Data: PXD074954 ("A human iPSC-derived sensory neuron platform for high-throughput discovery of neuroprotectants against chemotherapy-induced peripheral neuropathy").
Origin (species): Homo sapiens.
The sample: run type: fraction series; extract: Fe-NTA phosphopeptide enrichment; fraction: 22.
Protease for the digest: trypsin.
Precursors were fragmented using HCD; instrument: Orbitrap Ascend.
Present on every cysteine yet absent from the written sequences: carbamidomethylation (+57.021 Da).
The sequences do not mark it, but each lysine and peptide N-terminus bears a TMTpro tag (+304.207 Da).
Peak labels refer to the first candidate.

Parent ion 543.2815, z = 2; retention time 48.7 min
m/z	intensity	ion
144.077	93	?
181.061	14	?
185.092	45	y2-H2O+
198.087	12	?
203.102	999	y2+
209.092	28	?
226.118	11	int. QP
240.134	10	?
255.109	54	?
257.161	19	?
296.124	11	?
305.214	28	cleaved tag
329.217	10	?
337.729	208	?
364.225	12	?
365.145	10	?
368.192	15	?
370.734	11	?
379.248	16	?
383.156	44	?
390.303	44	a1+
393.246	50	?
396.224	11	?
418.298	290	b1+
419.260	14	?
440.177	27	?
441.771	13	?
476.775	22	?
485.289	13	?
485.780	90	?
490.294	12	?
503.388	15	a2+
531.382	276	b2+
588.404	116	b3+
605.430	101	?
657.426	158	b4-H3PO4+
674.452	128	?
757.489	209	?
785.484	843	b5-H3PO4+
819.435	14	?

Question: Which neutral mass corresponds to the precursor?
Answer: 1084.548 Da, where the mass equals 2 times (m/z − 1.00728).

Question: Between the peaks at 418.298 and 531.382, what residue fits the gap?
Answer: They sit 113.084 apart, and that matches leucine or isoleucine (L/I) (residue mass 113.084).

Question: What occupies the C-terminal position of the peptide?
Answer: Serine, i.e. S.

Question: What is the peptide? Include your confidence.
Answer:
#1 LLGS[+79.9663]QPS	0.98